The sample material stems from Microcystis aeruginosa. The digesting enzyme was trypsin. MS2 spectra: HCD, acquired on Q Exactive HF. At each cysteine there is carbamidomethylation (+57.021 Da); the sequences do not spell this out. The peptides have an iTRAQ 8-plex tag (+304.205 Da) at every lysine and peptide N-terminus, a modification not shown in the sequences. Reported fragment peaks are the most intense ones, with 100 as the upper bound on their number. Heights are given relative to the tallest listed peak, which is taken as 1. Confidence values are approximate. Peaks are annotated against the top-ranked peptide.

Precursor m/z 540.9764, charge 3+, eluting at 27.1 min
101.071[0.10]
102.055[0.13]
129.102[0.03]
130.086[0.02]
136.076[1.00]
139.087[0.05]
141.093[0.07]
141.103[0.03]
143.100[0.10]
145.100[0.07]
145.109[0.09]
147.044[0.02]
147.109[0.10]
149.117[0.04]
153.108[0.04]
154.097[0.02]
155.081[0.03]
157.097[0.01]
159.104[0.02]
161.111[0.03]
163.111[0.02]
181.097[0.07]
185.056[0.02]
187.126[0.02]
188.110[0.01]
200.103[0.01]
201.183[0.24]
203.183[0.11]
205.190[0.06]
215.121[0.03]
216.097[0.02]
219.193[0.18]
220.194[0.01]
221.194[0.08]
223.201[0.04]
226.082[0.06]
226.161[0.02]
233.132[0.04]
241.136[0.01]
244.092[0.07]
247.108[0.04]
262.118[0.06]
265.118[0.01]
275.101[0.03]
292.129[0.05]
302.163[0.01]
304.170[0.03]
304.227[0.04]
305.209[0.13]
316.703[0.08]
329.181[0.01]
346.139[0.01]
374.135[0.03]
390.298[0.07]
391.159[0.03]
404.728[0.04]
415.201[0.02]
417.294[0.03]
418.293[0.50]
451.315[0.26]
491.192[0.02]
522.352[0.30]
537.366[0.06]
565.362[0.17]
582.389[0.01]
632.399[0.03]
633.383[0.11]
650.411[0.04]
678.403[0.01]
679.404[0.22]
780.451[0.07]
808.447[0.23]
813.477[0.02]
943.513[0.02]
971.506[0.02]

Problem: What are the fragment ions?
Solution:
- 451.315: y1 +K
- 226.161: y1^2+
- 522.352: y2 +A
- 650.411: y3 +Q
- 813.477: y4 +Y
- 418.293: b1 +L
- 565.362: b2 +F
- 679.404: b3 +N
- 808.447: b4 +E
- 971.506: b5 +Y
- 632.399: y3-H2O
- 633.383: y3-NH3
- 390.298: a1
- 537.366: a2
- 780.451: a4
- 943.513: a5
- 200.103: internal QA
- 216.097: internal NE-CO
- 226.082: internal NE-H2O
- 244.092: internal NE
- 262.118: internal FN
- 292.129: internal YQ
- 391.159: internal FNE
- 101.071: immonium Q
- 102.055: immonium E
- 136.076: immonium Y
- 305.209: cleaved tag

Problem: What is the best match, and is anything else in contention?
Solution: LFNEYQAK - very strong, 99%

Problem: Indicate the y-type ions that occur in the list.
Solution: y1, y2, y3 and y4.

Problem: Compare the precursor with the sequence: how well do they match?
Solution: We calculate m/z 540.9784, so the error is -3.6 ppm.